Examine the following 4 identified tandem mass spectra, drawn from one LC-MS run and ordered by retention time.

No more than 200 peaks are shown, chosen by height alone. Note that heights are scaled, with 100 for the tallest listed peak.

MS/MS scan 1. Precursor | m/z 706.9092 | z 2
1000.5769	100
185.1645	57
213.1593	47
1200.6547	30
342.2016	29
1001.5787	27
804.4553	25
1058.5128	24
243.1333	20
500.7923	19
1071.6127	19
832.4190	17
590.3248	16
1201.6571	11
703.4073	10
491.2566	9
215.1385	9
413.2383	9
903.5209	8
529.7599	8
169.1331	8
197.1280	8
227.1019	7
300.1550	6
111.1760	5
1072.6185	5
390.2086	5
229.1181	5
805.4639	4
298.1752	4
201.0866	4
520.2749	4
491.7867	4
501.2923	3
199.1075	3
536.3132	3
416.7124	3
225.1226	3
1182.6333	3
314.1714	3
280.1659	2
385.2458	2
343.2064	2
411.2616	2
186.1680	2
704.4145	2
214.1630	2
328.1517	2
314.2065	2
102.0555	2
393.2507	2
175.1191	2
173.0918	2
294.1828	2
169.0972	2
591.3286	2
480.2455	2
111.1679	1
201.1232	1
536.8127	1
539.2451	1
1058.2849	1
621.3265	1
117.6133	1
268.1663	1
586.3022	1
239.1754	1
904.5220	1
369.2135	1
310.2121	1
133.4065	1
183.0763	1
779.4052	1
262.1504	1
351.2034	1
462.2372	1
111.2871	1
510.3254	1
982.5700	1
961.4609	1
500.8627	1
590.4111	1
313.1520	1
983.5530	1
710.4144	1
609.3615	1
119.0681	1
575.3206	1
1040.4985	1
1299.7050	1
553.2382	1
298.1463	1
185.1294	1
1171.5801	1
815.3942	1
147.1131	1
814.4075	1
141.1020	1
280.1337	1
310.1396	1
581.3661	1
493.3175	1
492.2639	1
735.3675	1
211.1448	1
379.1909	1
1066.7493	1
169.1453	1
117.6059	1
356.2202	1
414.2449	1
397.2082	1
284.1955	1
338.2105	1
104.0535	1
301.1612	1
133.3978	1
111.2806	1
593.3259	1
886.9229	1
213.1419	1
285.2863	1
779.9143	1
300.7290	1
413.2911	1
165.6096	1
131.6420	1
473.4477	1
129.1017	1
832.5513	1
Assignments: 102.0555 = imm(E), 141.1020 = internal AP-CO, 169.0972 = internal AP, 169.1331 = internal PV-CO, 173.0918 = internal EA-CO, 175.1191 = y(1), 183.0763 = internal EA-H2O, 185.1645 = a(2), 186.1680 = a(2) M+1, 197.1280 = internal PV, 201.0866 = internal EA, 201.1232 = internal VT, 213.1593 = b(2), 214.1630 = b(2) M+1, 215.1385 = internal TI, 229.1181 = internal VE, 262.1504 = y(2), 268.1663 = internal APV, 280.1659 = internal PVT-H2O, 298.1752 = internal PVT, 300.1550 = internal VEA, 301.1612 = internal VEA M+1, 314.2065 = a(3), 342.2016 = b(3), 343.2064 = b(3) M+1, 369.2135 = internal APVT, 385.2458 = a(4), 390.2086 = y(4), 397.2082 = internal VEAP, 411.2616 = internal PVTI, 413.2383 = b(4), 414.2449 = b(4) M+1, 491.2566 = y(5), 491.7867 = y(10)-H2O²⁺, 492.2639 = y(5) M+1, 500.7923 = y(10)²⁺, 501.2923 = y(10)²⁺ M+1, 510.3254 = internal PVTIV, 536.3132 = y(11)²⁺, 536.8127 = y(11)²⁺ M+1, 581.3661 = a(6), 590.3248 = y(6), 591.3286 = y(6) M+1, 609.3615 = b(6), 703.4073 = y(7), 704.4145 = y(7) M+1, 804.4553 = y(8), 805.4639 = y(8) M+1, 903.5209 = y(9), 904.5220 = y(9) M+1, 982.5700 = y(10)-H2O, 983.5530 = y(10)-NH3, 1000.5769 = y(10), 1001.5787 = y(10) M+1, 1071.6127 = y(11), 1072.6185 = y(11) M+1, 1200.6547 = y(12), 1201.6571 = y(12) M+1
Matches: {"LVEAPVTIVTGASR": 0.99}

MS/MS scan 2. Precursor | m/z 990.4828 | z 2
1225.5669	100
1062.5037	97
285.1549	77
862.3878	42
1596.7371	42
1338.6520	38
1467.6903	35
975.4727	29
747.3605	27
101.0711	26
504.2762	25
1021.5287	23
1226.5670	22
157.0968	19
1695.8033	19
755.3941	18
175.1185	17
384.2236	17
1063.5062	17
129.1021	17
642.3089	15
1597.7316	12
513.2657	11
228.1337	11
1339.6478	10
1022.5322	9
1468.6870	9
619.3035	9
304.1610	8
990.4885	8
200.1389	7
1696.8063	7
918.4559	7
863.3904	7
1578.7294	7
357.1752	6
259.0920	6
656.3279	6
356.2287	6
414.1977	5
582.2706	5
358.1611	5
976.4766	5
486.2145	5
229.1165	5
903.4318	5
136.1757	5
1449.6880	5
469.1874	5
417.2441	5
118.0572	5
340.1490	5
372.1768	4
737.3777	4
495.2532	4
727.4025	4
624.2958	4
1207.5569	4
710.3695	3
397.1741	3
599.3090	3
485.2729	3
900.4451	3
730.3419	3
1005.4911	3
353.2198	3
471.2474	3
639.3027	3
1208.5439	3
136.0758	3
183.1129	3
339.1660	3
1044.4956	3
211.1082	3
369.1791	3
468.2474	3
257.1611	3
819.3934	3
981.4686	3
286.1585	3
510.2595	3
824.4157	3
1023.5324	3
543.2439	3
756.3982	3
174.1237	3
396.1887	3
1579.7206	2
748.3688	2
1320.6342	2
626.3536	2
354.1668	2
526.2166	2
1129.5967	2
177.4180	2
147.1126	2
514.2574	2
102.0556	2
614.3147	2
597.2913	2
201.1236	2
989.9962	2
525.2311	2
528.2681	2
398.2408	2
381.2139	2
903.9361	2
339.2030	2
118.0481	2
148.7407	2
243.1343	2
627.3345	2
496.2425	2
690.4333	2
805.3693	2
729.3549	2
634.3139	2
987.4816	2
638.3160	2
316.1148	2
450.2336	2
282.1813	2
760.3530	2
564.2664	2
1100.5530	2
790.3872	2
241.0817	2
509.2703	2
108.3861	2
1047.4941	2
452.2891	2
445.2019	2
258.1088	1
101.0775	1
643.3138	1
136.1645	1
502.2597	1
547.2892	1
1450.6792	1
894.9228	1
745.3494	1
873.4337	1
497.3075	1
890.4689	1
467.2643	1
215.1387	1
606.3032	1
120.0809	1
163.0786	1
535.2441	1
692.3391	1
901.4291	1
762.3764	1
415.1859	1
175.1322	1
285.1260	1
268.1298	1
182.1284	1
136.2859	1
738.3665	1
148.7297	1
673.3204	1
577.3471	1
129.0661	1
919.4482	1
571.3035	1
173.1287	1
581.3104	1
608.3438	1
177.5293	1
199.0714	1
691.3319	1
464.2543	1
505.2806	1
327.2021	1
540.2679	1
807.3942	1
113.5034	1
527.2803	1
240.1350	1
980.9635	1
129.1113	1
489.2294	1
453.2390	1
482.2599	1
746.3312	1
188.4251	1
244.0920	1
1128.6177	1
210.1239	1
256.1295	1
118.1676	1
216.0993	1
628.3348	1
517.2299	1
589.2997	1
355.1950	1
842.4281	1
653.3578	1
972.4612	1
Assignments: 101.0711 = imm(Q), 102.0556 = imm(E), 129.1021 = a(2), 136.0758 = imm(Y), 157.0968 = b(2), 173.1287 = internal SL-CO, 175.1185 = y(1), 183.1129 = internal SL-H2O, 200.1389 = internal VQ-CO, 201.1236 = internal SL, 211.1082 = internal VE-H2O, 215.1387 = internal EL-CO, 216.0993 = internal DQ-CO, 228.1337 = internal VQ, 229.1165 = internal VE, 241.0817 = internal EE-H2O, 243.1343 = internal EL, 244.0920 = internal DQ, 257.1611 = a(3), 259.0920 = internal EE, 268.1298 = b(3)-NH3, 285.1549 = b(3), 286.1585 = b(3) M+1, 304.1610 = y(2), 327.2021 = internal VQV, 339.1660 = internal QVE-H2O, 340.1490 = internal VEE-H2O, 354.1668 = internal EEL-H2O, 356.2287 = a(4), 357.1752 = internal QVE, 358.1611 = internal VEE, 372.1768 = internal EEL, 384.2236 = b(4), 417.2441 = y(3), 471.2474 = internal VEEL, 485.2729 = a(5), 495.2532 = b(5)-H2O, 496.2425 = b(5)-NH3, 504.2762 = y(4), 505.2806 = y(4) M+1, 513.2657 = b(5), 614.3147 = a(6), 619.3035 = y(5), 624.2958 = b(6)-H2O, 642.3089 = b(6), 643.3138 = b(6) M+1, 729.3549 = y(6)-H2O, 730.3419 = y(6)-NH3, 737.3777 = b(7)-H2O, 738.3665 = b(7)-NH3, 747.3605 = y(6), 748.3688 = y(6) M+1, 755.3941 = b(7), 756.3982 = b(7) M+1, 862.3878 = y(7), 863.3904 = y(7) M+1, 900.4451 = b(8)-H2O, 901.4291 = b(8)-NH3, 903.4318 = y(15)-H2O²⁺, 903.9361 = y(15)-H2O²⁺ M+1, 918.4559 = b(8), 975.4727 = y(8), 976.4766 = y(8) M+1, 981.4686 = precursor-H2O²⁺, 987.4816 = b(9)-H2O, 1005.4911 = b(9), 1044.4956 = y(9)-H2O, 1062.5037 = y(9), 1063.5062 = y(9) M+1, 1100.5530 = b(10)-H2O, 1207.5569 = y(10)-H2O, 1208.5439 = y(10)-NH3, 1225.5669 = y(10), 1226.5670 = y(10) M+1, 1320.6342 = y(11)-H2O, 1338.6520 = y(11), 1339.6478 = y(11) M+1, 1449.6880 = y(12)-H2O, 1450.6792 = y(12)-H2O M+1, 1467.6903 = y(12), 1468.6870 = y(12) M+1, 1578.7294 = y(13)-H2O, 1579.7206 = y(13)-H2O M+1, 1596.7371 = y(13), 1597.7316 = y(13) M+1, 1695.8033 = y(14), 1696.8063 = y(14) M+1
Matches: {"GVQVEELYSLDQDSLER": 0.99}

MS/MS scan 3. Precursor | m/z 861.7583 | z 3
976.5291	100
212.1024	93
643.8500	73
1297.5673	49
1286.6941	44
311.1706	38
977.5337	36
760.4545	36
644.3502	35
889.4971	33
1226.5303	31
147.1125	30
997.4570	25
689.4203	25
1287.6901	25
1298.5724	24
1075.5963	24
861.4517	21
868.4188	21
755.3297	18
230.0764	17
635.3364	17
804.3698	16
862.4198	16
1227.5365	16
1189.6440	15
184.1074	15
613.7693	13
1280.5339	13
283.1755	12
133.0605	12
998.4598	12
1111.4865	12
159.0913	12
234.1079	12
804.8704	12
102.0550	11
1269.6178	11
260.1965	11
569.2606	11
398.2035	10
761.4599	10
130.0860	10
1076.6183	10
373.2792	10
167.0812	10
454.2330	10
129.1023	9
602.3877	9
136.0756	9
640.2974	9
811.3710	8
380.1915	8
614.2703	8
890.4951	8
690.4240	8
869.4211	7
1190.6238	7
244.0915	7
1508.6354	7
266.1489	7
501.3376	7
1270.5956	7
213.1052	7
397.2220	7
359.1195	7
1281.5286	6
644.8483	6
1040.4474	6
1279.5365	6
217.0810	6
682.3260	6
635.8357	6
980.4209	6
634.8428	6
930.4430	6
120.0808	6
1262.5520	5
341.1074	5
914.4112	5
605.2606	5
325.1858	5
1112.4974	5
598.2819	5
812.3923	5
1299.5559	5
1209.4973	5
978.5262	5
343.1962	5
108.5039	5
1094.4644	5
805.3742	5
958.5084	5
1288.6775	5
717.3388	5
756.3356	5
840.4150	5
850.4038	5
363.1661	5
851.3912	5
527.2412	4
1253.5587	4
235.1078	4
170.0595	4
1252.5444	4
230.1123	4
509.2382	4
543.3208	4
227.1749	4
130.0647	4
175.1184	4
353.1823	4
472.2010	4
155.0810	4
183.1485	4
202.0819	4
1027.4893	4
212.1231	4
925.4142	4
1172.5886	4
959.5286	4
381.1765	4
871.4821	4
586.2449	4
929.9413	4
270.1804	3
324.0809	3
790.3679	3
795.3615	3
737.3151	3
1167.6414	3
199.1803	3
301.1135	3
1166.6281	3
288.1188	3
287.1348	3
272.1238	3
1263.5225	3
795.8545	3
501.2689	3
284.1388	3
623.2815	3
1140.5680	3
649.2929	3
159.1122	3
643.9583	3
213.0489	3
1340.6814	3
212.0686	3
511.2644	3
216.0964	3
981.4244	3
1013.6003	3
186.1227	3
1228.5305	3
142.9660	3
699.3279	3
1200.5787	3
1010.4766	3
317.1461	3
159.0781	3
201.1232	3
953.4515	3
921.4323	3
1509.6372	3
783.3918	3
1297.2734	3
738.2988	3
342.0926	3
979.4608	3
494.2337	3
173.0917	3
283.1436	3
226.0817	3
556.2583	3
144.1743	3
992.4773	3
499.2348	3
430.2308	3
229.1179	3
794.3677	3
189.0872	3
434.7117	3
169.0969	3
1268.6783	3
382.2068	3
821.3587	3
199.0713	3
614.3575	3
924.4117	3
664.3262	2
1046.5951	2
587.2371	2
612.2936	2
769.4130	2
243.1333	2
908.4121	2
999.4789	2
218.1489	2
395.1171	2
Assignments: 102.0550 = imm(E), 129.1023 = y(1)-H2O, 130.0860 = y(1)-NH3, 147.1125 = y(1), 159.0913 = imm(W), 169.0969 = internal AP, 184.1074 = internal PN-CO, 189.0872 = internal ST, 199.0713 = internal SE-H2O, 199.1803 = internal LI-CO, 201.1232 = internal DL-CO, 202.0819 = internal ND-CO, 212.1024 = internal PN, 213.1052 = internal PN M+1, 216.0964 = internal NE-CO, 217.0810 = internal SE, 226.0817 = internal NE-H2O, 227.1749 = internal LI, 229.1179 = internal DL, 230.0764 = internal ND, 230.1123 = internal TQ, 243.1333 = internal LE, 244.0915 = internal NE, 260.1965 = y(2), 284.1388 = b(2), 288.1188 = internal SEA, 301.1135 = internal NDA, 311.1706 = internal PNV, 317.1461 = internal STQ, 325.1858 = internal PLN, 341.1074 = internal NED-H2O, 343.1962 = internal TQL, 359.1195 = internal NED, 373.2792 = y(3), 382.2068 = internal APNV, 397.2220 = b(3), 398.2035 = internal PNVS, 430.2308 = internal STQL, 472.2010 = internal LNED, 494.2337 = b(4)-NH3, 501.3376 = y(4), 511.2644 = b(4), 527.2412 = internal PNVSE, 598.2819 = internal PNVSEA, 602.3877 = y(5), 623.2815 = b(5)-NH3, 634.8428 = y(12)-H2O²⁺, 635.3364 = y(12)-NH3²⁺, 635.8357 = y(12)-NH3²⁺ M+1, 643.8500 = y(12)²⁺, 644.3502 = y(12)²⁺ M+1, 644.8483 = y(12)²⁺ M+2, 689.4203 = y(6), 690.4240 = y(6) M+1, 755.3297 = b(6), 756.3356 = b(6) M+1, 760.4545 = y(7), 761.4599 = y(7) M+1, 850.4038 = b(7)-H2O, 851.3912 = b(7)-NH3, 868.4188 = b(7), 869.4211 = b(7) M+1, 871.4821 = y(8)-H2O, 889.4971 = y(8), 890.4951 = y(8) M+1, 976.5291 = y(9), 977.5337 = y(9) M+1, 997.4570 = b(8), 998.4598 = b(8) M+1, 1075.5963 = y(10), 1189.6440 = y(11), 1209.4973 = b(10)-NH3, 1226.5303 = b(10), 1227.5365 = b(10) M+1, 1228.5305 = b(10) M+2, 1268.6783 = y(12)-H2O, 1280.5339 = b(11)-NH3, 1281.5286 = b(11)-NH3 M+1, 1286.6941 = y(12), 1287.6901 = y(12) M+1, 1297.5673 = b(11), 1298.5724 = b(11) M+1
Matches: {"WPLNEDLENDAPNVSEASTQLIK": 0.99}

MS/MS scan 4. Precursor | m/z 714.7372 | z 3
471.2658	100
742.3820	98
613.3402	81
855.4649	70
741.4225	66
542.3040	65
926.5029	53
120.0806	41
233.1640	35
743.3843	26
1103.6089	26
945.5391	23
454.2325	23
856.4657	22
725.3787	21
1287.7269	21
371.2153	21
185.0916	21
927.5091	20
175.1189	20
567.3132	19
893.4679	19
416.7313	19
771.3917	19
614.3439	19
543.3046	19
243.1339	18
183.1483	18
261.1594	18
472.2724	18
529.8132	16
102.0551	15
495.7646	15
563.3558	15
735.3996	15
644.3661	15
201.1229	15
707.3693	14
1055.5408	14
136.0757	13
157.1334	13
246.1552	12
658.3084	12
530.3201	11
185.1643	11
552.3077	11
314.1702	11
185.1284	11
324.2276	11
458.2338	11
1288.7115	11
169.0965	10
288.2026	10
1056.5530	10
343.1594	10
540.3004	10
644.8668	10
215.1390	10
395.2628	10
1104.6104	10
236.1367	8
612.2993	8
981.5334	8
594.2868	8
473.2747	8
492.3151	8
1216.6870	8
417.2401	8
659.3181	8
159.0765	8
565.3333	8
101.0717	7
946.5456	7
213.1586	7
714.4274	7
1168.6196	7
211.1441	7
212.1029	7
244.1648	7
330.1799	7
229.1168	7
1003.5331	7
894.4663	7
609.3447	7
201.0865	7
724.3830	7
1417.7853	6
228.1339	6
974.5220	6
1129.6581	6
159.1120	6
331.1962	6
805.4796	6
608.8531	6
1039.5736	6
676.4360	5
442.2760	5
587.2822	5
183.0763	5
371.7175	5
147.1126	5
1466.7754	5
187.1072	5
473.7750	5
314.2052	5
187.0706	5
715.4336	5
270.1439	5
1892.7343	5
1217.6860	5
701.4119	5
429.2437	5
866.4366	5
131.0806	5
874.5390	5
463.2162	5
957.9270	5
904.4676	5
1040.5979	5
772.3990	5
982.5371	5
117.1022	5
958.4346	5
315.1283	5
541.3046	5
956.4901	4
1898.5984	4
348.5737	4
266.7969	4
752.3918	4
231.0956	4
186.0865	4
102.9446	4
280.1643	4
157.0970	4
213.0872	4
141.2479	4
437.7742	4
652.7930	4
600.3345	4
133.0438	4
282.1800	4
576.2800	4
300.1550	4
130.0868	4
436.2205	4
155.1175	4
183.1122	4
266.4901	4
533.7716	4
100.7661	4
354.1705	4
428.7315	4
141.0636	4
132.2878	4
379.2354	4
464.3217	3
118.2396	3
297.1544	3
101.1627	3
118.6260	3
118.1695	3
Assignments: 101.0717 = imm(Q), 102.0551 = imm(E), 131.0806 = a(2), 141.0636 = b(2)-H2O, 157.0970 = internal PS-CO, 157.1334 = internal AL-CO, 159.0765 = b(2), 169.0965 = internal AP, 175.1189 = y(1), 183.0763 = internal EA-H2O, 183.1483 = internal LP-CO, 185.0916 = internal PS, 185.1284 = internal AL, 201.0865 = internal EA, 211.1441 = internal LP, 215.1390 = internal IE-CO, 228.1339 = a(3), 236.1367 = y(4)²⁺, 243.1339 = internal IE, 270.1439 = internal PTA, 282.1800 = internal ALP, 297.1544 = internal PAQ, 314.1702 = internal AIE, 324.2276 = internal PLL, 343.1594 = b(4), 379.2354 = internal LPAP, 395.2628 = internal APLL, 454.2325 = y(4)-NH3, 471.2658 = y(4), 472.2724 = y(4) M+1, 473.2747 = y(4) M+2, 492.3151 = internal PAPLL, 542.3040 = y(5), 543.3046 = y(5) M+1, 563.3558 = internal PAPLLA, 567.3132 = internal PSPTAL, 594.2868 = b(7)-H2O, 612.2993 = b(7), 613.3402 = y(6), 614.3439 = y(6) M+1, 707.3693 = b(8)-H2O, 724.3830 = y(7)-H2O, 725.3787 = b(8), 742.3820 = y(7), 743.3843 = y(7) M+1, 855.4649 = y(8), 856.4657 = y(8) M+1, 893.4679 = b(10), 894.4663 = b(10) M+1, 926.5029 = y(9), 927.5091 = y(9) M+1, 1039.5736 = y(10), 1103.6089 = b(12), 1104.6104 = b(12) M+1, 1216.6870 = b(13), 1217.6860 = b(13) M+1, 1287.7269 = b(14)
Matches: {"SAPSPTALPAPLLAIEAAPAQR": 0.99}

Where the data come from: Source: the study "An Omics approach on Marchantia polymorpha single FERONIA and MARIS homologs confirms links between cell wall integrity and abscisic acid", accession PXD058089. The sample was obtained from Marchantia polymorpha. Sample conditions: run type: fraction series; material: thallus with rhizoids; pooled conditions: Tak-1, Tak-2, Mpfer-1, Mpmri-1; extract: strong cation exchange fractionation; fraction: SCX fraction 5. Protease used: trypsin. Precursors were fragmented using HCD; instrument: Q Exactive Plus.